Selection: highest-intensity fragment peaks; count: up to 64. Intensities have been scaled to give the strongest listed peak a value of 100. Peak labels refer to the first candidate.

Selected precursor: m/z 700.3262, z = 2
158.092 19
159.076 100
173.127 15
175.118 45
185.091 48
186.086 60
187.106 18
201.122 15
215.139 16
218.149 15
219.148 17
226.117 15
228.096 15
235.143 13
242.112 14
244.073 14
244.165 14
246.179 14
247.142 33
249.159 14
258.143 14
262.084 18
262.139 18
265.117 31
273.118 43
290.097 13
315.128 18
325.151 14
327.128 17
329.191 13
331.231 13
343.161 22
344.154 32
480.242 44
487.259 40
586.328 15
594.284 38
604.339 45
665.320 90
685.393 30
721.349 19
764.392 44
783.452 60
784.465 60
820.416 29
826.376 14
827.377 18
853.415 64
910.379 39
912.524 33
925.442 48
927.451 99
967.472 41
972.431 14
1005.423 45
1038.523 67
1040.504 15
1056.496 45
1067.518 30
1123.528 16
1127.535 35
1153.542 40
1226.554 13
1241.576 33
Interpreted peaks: y2 +DK 262.139, y4 +FA 480.242, y5 +N 594.284, y6 +A 665.320, y7 +V 764.392, y8 +Y 927.451, y9 +E 1056.496, y10 +A 1127.535, y11 +N 1241.576, b2 +SA 159.076, b3 +N 273.118, b4 +A 344.154, b4-NH3 327.128, int NAE 315.128
Top hit: SANAEYVANFADK
Estimated confidence: 99%
Lower-ranked matches: none
Mods: none; Explained intensity: 33%; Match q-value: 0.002; Observed mass: 1398.638 Da

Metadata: Proteolytic enzyme: trypsin. The peptides were measured on Q Exactive.